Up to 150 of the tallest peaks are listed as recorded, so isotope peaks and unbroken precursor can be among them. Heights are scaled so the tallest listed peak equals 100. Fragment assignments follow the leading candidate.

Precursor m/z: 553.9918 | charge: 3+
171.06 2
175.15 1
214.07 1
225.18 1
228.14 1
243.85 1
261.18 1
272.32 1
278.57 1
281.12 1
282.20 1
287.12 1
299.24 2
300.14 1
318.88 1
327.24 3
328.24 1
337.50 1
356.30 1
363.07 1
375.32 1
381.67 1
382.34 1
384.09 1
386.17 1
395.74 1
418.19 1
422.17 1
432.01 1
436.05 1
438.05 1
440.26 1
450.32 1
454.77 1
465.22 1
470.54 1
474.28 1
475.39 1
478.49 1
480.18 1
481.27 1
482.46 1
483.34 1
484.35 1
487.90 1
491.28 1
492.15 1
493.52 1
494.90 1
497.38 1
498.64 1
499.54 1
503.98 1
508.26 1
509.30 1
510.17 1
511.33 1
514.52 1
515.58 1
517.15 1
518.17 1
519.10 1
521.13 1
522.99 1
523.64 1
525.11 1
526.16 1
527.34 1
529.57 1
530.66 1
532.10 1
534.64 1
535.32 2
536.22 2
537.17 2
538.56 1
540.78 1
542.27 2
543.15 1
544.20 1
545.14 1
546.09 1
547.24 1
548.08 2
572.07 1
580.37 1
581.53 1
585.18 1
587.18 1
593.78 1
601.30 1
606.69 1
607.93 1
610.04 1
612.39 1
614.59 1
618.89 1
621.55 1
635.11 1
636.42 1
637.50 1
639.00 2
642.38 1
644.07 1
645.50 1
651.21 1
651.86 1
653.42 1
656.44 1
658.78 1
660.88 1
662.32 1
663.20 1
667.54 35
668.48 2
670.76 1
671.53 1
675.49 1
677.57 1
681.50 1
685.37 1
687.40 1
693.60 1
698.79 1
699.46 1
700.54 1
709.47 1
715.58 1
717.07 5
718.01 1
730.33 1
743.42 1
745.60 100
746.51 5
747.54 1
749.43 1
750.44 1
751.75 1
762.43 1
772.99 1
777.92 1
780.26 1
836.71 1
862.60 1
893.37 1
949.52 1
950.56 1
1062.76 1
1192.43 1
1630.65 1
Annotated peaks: 745.60 is y13++, 667.54 is y11++, 717.07 is y12++, 327.24 is b4+, 299.24 is a4+
Assignment: GLGVGDVISLLWFKR
Est. probability: 90%
Calculated monoisotopic mass: 1658.9508 Da
Precursor mass error: +1.7 ppm
Explained intensity: 73%
Cleavages seen: 3 of 14
Taxon: Pisum sativum
Neutral mass: 1658.954 Da

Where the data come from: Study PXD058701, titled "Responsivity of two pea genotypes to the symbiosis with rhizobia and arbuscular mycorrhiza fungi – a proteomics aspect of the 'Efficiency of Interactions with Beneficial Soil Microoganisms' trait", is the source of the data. Derived from Lathyrus oleraceus. The study compares root proteome responses of a highly symbiotically responsive pea genotype (k-8274) and a low-responsive genotype (k-3358) grown in non-sterile soil. Plants were left uninoculated, given mineral nitrogen, inoculated with rhizobia, or co-inoculated with rhizobia and arbuscular mycorrhizal fungi, and roots were harvested after four weeks. This deposit holds only a subset of runs (control and rhizobia plus AMF). Conditions of this sample: strain: k-3358 (low responsive); material: root; treatment: non-inoculated control; time: 4 weeks growth; medium: non-sterile soil. Proteolytic enzyme: trypsin. The mass spectrometer used was LTQ Orbitrap, with CID as the fragmentation method. Low-resolution MS/MS; allow 0.5 m/z on fragment masses.